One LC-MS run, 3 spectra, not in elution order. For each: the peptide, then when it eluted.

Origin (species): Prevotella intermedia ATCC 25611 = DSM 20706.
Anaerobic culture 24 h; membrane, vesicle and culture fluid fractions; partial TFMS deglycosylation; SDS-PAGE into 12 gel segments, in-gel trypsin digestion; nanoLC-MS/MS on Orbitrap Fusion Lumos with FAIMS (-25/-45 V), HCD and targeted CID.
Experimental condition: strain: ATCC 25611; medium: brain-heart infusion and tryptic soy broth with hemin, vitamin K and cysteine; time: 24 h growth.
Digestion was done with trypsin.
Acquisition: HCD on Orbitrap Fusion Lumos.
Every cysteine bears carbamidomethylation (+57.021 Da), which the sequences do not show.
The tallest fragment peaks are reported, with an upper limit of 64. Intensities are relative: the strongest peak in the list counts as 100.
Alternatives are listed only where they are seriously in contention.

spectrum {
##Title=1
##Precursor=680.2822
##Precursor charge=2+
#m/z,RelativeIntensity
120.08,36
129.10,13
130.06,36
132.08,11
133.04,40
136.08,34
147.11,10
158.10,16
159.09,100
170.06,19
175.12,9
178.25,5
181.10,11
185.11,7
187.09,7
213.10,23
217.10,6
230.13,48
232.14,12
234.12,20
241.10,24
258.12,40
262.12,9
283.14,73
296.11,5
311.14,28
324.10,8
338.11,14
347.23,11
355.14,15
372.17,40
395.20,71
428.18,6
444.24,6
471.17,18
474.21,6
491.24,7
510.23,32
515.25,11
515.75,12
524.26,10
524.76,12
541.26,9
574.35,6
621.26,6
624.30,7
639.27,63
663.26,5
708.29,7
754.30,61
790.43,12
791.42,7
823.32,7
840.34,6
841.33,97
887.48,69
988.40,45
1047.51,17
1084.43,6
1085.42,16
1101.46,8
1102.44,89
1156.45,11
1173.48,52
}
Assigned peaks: 159.09 (W immonium); 841.33 (y7+); 1102.44 (y9+); 395.20 (y3+); 639.27 (y5+); 754.30 (y6+); 1173.48 (y10+); 230.13 (a2+); 988.40 (y8+); 258.12 (b2+); 372.17 (b3+); 120.08 (F immonium); 136.08 (Y immonium); 510.23 (y4+); 234.12 (int NF-CO); 1085.42 (y9-NH3+); 355.14 (b3-NH3+); 232.14 (y2+); 1156.45 (y10-NH3+); 175.12 (y1+); 262.12 (int NF); 823.32 (y7-H2O+); 1084.43 (y9-H2O+); 621.26 (y5-H2O+)
Call: WANFSN(+0.98)EDYGR
Estimated confidence: 99%
RT (min): 36.1

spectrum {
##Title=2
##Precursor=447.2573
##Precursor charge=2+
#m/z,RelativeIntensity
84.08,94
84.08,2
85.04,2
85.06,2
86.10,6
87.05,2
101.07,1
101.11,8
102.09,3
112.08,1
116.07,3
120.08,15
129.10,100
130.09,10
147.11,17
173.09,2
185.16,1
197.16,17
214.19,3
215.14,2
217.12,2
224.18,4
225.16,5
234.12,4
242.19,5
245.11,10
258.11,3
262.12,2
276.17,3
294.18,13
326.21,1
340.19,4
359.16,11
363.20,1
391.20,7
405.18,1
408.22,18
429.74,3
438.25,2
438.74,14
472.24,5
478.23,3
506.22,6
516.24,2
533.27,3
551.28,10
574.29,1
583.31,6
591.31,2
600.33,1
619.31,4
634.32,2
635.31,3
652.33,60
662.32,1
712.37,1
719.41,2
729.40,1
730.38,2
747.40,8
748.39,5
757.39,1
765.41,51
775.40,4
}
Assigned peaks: 129.10 (y1-H2O+); 84.08 (K-NH3 immonium); 652.33 (y5+); 765.41 (y6+); 408.22 (y3+); 147.11 (y1+); 120.08 (F immonium); 438.74 (prec-NH3++); 294.18 (y2+); 359.16 (int TE(+14.02)N); 130.09 (y1-NH3+); 551.28 (y4+); 245.11 (int TE(+14.02)); 747.40 (b6+); 101.11 (a1+); 391.20 (y3-NH3+); 506.22 (int TE(+14.02)NF); 583.31 (b5-NH3+); 86.10 (L/I immonium); 225.16 (b2-NH3+); 242.19 (b2+); 472.24 (int LTE(+14.02)N); 224.18 (b2-H2O+); 234.12 (int NF-CO); 258.11 (int E(+14.02)N); 533.27 (y4-H2O+); 214.19 (a2+); 635.31 (y5-NH3+); 276.17 (y2-H2O+); 634.32 (y5-H2O+); 438.25 (prec-H2O++); 262.12 (int NF); 217.12 (int TE(+14.02)-CO); 730.38 (b6-NH3+); 87.05 (N immonium); 215.14 (int LT); 719.41 (a6+); 600.33 (b5+); 405.18 (int E(+14.02)NF); 729.40 (b6-H2O+); 326.21 (b3-NH3+)
Call: KLTE(+14.02)NFK
Estimated confidence: 90%
RT (min): 24.3

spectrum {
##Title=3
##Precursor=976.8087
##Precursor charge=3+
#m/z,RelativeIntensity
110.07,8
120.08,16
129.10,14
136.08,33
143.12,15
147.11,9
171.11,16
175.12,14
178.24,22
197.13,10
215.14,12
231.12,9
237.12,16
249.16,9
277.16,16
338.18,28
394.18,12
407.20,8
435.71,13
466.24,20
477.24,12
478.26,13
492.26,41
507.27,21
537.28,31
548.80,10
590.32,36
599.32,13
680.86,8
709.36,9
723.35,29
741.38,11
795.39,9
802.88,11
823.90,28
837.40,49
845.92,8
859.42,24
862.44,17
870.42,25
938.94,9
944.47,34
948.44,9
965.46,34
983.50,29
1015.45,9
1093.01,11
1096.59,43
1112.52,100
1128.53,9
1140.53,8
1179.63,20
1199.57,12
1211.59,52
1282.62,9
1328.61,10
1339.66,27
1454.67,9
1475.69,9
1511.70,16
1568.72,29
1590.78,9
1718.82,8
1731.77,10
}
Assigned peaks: 1112.52 (y8+); 1211.59 (y9+); 837.40 (y6+); 1096.59 (b10+); 492.26 (b9++); 590.32 (b11-H2O++); 965.46 (y7+); 136.08 (Y immonium); 537.28 (y4+); 1568.72 (y14+); 723.35 (y5+); 983.50 (b9+); 338.18 (y2+); 823.90 (b16++); 1339.66 (y11+); 870.42 (b8+); 859.42 (b17++); 507.27 (b5+); 466.24 (y3+); 1179.63 (b11-H2O+); 1511.70 (y13+); 171.11 (b2+); 120.08 (F immonium); 143.12 (a2+); 175.12 (y1+); 435.71 (b8++); 599.32 (b11++); 215.14 (int IT); 741.38 (b7+); 197.13 (int IT-H2O); 1731.77 (y15+); 548.80 (b10++); 709.36 (b13++); 1454.67 (y12+); 948.44 (y7-NH3+); 1282.62 (y10+); 795.39 (b15++); 110.07 (H immonium); 680.86 (b12++)
Call: AVAQHPHELITYGGN(+0.98)GAVFQNWAQYR
Estimated confidence: 98%
RT (min): 41.4